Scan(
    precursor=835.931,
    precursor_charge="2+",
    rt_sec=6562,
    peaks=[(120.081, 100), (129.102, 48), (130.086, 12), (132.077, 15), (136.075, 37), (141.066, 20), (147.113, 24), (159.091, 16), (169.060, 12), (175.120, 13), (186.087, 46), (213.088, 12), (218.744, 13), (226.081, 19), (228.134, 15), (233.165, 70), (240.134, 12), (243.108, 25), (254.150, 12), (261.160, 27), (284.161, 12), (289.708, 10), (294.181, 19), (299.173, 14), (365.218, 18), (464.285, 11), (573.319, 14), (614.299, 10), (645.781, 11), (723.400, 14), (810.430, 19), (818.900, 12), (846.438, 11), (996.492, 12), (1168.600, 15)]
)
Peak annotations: 147.113 -> y1 +K, 294.181 -> y2 +F, 365.218 -> y3 +A, 464.285 -> y4 +V, 723.400 -> y7 +TGT, 810.430 -> y8 +S, 1168.600 -> y11 +TAW, 261.160 -> b2 +FI, 129.102 -> y1-H2O, 130.086 -> y1-NH3, 233.165 -> a2, 228.134 -> internal-IN, 243.108 -> internal-NQ, 120.081 -> F immonium, 159.091 -> W immonium
Proposed sequence: FINQTAWSTGTVAFK - very strong
PTMs: none | Formula: C78H115N19O22 | Calculated monoisotopic mass: 1669.8464 Da | Share of listed intensity explained: 58% | Cleavages seen: 8 of 14 | Protein match: Phage-related protein (PMI3496, B4F2R2) | Position in protein: 165-179 | Protein's organism: Proteus mirabilis | Specificity: one end was not made by the enzyme | Order taken from the database: F1-I2, N3-Q4, T5-W7, T9-T11

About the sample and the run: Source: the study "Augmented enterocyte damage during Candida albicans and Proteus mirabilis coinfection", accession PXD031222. Species in the dataset: Candida albicans and Proteus mirabilis HI4320. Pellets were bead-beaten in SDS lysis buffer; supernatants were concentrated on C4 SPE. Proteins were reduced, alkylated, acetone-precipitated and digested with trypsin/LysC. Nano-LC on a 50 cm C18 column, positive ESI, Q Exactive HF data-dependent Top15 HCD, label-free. Conditions of this sample: strain: HI4320; medium: KBM cell culture medium; treatment: none (unconditioned medium); time: 5 h. enzyme=trypsin. For these measurements the instrument was Q Exactive HF.